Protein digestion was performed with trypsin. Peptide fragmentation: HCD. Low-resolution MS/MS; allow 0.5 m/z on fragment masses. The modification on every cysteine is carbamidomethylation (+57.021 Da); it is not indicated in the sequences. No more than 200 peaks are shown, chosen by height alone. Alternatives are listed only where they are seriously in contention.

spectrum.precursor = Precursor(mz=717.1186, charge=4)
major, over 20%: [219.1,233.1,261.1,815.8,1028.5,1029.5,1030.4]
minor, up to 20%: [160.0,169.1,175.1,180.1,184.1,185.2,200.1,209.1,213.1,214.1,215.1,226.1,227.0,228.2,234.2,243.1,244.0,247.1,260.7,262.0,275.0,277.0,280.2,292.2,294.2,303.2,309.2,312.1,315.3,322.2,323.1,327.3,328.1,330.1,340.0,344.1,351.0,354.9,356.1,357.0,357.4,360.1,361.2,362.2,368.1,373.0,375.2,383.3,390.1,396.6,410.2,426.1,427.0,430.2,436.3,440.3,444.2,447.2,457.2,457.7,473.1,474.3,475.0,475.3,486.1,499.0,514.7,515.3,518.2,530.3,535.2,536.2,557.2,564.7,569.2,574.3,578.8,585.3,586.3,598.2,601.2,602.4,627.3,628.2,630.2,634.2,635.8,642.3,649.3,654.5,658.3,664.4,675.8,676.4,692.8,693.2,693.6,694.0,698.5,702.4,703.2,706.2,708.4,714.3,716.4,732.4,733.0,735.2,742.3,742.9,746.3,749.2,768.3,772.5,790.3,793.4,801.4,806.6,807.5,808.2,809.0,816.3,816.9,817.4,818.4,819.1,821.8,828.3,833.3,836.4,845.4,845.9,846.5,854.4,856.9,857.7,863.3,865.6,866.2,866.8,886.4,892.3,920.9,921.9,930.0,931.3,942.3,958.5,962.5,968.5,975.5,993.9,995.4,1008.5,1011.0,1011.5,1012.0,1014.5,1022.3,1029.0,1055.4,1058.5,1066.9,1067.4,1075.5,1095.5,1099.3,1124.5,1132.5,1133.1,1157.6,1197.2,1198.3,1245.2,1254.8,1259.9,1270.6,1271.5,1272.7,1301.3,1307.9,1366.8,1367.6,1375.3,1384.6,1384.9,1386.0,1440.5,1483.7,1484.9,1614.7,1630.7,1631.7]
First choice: FLVLENEYQVFVNNKPICQFAHR, high, 99%
Mods: only the fixed ones | Error: +0.7 ppm | Backbone bonds with an ion: 15 of 22 | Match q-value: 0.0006 | Neutral mass: 2864.445 Da | Peptide ends: one end was not made by the enzyme | Residues the ladder does not order: F1-L2, V3-E7, Q9-V10, P16-I17
Annotated peaks: y1 = 175.1 | y2 = 312.1 | y3 = 383.3 | y4 = 530.3 | y5 = 658.3 | y6 = 818.4 | y8 = 1028.5 | y8++ = 514.7 | y9++ = 578.8 | y10 = 1270.6 | y11 = 1384.6 | y11++ = 692.8 | y12 = 1483.7 | y12++ = 742.3 | y13 = 1630.7 | y13++ = 815.8 | y15++ = 930.0 | y16++ = 1011.0 | b2 = 261.1 | b7 = 845.4 | b8 = 1008.5 | b7-NH3 = 828.3 | a2 = 233.1 | y10 isotope = 1271.5 | y12 isotope = 1484.9 | y13 isotope = 1631.7